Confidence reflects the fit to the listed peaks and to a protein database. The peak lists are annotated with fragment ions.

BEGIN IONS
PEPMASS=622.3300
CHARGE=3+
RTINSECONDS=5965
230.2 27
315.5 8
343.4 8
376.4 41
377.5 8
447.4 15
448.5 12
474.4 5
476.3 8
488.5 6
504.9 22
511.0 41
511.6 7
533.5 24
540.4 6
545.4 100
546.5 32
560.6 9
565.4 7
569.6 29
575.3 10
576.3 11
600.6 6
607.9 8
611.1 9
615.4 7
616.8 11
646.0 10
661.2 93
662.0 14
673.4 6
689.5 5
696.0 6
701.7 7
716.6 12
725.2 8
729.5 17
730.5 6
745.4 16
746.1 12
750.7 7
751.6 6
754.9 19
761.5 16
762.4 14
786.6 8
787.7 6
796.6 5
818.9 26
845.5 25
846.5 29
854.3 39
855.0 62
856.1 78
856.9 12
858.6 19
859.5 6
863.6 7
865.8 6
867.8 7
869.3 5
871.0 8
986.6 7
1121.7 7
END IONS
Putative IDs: no reliable match

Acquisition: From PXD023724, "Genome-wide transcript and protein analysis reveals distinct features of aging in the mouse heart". Organism: Mus musculus. Whole hearts lysed in SDS buffer, reduced/alkylated, methanol/chloroform precipitated, Lys-C/trypsin digested, TMT 10-plex labelled, basic reversed-phase fractionated into 24 fractions, LC-MS/MS on Orbitrap Fusion. Recorded for this sample: strain: Diversity Outbred; material: heart; mixed in run: 10 mice of ages 6, 12 and 18 months, both sexes. Protease for the digest: trypsin. The instrument was Orbitrap Fusion, and the fragmentation method was CID. Low-resolution MS/MS; allow 0.5 m/z on fragment masses.